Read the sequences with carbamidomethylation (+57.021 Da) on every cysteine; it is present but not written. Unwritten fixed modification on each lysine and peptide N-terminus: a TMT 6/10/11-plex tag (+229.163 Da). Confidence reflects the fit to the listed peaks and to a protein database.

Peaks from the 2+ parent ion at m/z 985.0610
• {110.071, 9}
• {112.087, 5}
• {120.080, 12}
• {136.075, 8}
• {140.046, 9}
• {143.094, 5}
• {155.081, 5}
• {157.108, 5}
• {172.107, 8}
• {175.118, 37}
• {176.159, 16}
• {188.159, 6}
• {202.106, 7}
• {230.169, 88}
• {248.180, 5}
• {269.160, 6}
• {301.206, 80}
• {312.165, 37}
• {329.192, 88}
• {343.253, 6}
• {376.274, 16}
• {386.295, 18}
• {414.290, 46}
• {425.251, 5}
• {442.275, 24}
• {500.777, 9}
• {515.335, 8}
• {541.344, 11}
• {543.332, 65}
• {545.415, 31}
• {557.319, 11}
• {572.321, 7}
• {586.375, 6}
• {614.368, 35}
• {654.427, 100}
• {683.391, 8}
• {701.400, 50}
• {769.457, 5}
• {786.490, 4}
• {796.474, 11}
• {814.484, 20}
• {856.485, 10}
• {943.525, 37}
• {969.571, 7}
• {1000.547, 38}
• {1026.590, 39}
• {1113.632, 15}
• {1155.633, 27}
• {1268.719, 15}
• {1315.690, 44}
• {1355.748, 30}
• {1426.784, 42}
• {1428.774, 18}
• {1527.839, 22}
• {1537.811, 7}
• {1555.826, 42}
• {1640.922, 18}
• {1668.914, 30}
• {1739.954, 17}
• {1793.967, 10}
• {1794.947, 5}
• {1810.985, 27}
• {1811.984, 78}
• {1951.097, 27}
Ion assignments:
- y_1+ +R, 175.118
- y_3+ +PG, 329.192
- y_4+ +I, 442.275
- y_5+ +V, 541.344
- y_6+ +L, 654.427
- y_7+ +D, 769.457
- y_8+ +S, 856.485
- y_9+ +I, 969.571
- y_10+ +G, 1026.590
- y_11+ +E, 1155.633
- y_12+ +I, 1268.719
- y_13+ +S, 1355.748
- y_14+ +A, 1426.784
- y_15+ +E, 1555.826
- y_16+ +I, 1668.914
- b_1+ +A, 301.206
- b_2+ +I, 414.290
- b_3+ +E, 543.332
- b_4+ +A, 614.368
- b_5+ +S, 701.400
- b_6+ +I, 814.484
- b_7+ +E, 943.525
- b_8+ +G, 1000.547
- b_9+ +I, 1113.632
- b_11+ +SD, 1315.690
- b_12+ +L, 1428.774
- b_13+ +V, 1527.839
- b_14+ +I, 1640.922
- y_1-H2O+, 157.108
- y_3-NH3+, 312.165
- y_4-NH3+, 425.251
- y_15-H2O+, 1537.811
- b_5-H2O+, 683.391
- b_6-H2O+, 796.474
- a_2+, 386.295
- a_3+, 515.335
- a_4+, 586.375
- a_6+, 786.490
- internal PG, 155.081
- R-NH3 immonium, 112.087
- intact tag, 230.169
What it could be:
- AIEASIEGISDLVIPGR	99%
Chemical formula: C84[13C]4H150N21[15N]O28; Error: -1.0 ppm; Matched intensity: 78%; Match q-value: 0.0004; Protein: DH domain-containing protein (NEMVEDRAFT_v1g94893, A7RVX0); Order not shown by the fragments: P15-G16

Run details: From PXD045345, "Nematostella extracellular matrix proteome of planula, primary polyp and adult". Organism of origin: Nematostella vectensis. Sample details: material: decellularized mesoglea (extracellular matrix). Digestion was done with trypsin. What were the spectra measured on? Q Exactive.